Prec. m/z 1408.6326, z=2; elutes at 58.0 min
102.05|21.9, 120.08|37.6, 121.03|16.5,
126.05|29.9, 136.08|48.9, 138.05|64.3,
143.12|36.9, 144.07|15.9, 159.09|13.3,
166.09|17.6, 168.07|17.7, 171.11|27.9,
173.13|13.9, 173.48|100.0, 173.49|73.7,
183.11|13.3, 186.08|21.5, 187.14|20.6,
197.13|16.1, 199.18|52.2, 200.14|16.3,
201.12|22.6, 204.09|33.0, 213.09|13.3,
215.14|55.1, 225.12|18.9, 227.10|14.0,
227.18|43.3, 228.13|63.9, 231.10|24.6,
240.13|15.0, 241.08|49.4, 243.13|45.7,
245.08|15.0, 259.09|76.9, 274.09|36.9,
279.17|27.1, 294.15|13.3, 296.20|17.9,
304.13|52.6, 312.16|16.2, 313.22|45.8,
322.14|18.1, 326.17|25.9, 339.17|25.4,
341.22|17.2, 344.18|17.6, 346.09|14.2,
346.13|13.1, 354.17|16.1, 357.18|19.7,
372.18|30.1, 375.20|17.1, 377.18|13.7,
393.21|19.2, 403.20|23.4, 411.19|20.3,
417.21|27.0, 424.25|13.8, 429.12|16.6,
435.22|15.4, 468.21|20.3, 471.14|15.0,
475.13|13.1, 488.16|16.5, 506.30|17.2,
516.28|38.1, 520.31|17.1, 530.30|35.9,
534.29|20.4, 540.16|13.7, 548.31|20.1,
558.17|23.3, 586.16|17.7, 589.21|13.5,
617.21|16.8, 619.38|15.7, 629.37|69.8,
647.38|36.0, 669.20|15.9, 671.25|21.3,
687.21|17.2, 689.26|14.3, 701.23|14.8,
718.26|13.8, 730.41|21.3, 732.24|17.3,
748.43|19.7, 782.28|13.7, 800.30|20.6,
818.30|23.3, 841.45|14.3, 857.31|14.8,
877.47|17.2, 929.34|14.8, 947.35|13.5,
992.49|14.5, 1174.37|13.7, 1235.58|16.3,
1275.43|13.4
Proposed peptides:
* LIYGTVTEDNEEEDDDTLEELGGLF	0.90
Modifications: none | Chemical formula: C121H182N26O51 | Calculated mass: 2815.2447 Da | Error: +2.1 ppm | Share of listed intensity explained: 37% | Backbone bonds with an ion: 11 of 24 | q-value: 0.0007 | From protein: Ribosome biogenesis protein BMS1 homolog (BMS1, Q14692) | Location: 692-716 | Species: Homo sapiens | Precursor neutral mass: 2815.251 Da | Cleavage: one end was not made by the enzyme
Explained peaks: 166.09 y1; 279.17 y2; 393.21 y4; 506.30 y5; 227.18 b2; 548.31 b5; 647.38 b6; 748.43 b7; 877.47 b8; 992.49 b9; 1235.58 b11; 375.20 y4-H2O; 530.30 b5-H2O; 629.37 b6-H2O; 730.41 b7-H2O; 199.18 a2; 520.31 a5; 619.38 a6; 228.13 int. LGG; 304.13 int. YGT-H2O; 322.14 int. YGT; 326.17 int. TLE-H2O; 341.22 int. LGGL; 344.18 int. TLE; 346.09 int. DDD; 346.13 int. TED; 354.17 int. LEE-H2O; 357.18 int. ELGG; 372.18 int. LEE; 435.22 int. IYGT; 475.13 int. EDDD; 488.16 int. EDNE; 102.05 imm E; 120.08 imm F; 136.08 imm Y

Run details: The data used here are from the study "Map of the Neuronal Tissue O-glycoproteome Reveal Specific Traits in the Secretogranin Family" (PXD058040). Biological source: Homo sapiens. The sample: strain: SH-SY5Y; material: conditioned culture medium (secretome); genotype: wild type; medium: serum-free RPMI. Protein cleavage by trypsin. Instrument: Orbitrap Fusion; fragmentation: HCD.